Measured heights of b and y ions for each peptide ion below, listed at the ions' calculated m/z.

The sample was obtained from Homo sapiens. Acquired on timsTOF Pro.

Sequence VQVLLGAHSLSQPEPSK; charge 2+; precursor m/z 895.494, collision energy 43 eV
327.203 62 b3
331.198 58 y3
440.287 68 b4
553.371 100 b5
557.293 59 y5
610.392 36 b6
681.429 52 b7
685.352 41 y6
772.384 55 y7
818.488 61 b8
885.468 52 y8
905.520 52 b9
972.500 34 y9
1018.604 42 b10
1105.636 23 b11
1109.559 59 y10
1237.617 22 y12
1350.701 53 y13
1463.785 30 y14

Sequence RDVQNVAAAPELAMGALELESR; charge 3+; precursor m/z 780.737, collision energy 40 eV
356.690 82 b6²⁺
371.204 29 b3
391.194 64 y3
392.209 53 b7²⁺
427.728 61 b8²⁺
463.246 6 b9²⁺
499.262 38 b4
503.255 87 y9²⁺
504.278 35 y4
576.294 75 b11²⁺
613.305 44 b5
633.320 49 y5
668.354 63 b13²⁺
708.364 53 y13²⁺
712.374 36 b6
743.882 64 y14²⁺
746.404 48 y6
783.411 60 b7
817.441 33 y7
854.446 52 b17²⁺
854.448 46 b8
874.463 100 y8
925.485 76 b9
1005.503 52 y9
1076.541 56 y10
1151.580 15 b11
1189.625 28 y11
1318.667 37 y12
1415.720 34 y13

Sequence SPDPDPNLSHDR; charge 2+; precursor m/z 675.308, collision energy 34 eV
300.119 42 b3
427.205 51 y3
512.199 79 b5
514.237 40 y4
627.321 44 y5
838.417 100 y7
953.444 70 y8
1050.496 43 y9

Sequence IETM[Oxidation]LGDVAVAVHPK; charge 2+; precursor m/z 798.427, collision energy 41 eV
243.134 60 b2
244.166 61 y2
344.182 35 b3
381.224 100 y3
480.293 32 y4
491.217 49 b4
551.330 36 y5
604.301 44 b5
650.398 50 y6
661.323 27 b6
721.436 64 y7
820.504 57 y8
875.418 30 b8
935.531 26 y9
992.552 31 y10
1105.636 53 y11
1352.688 55 b13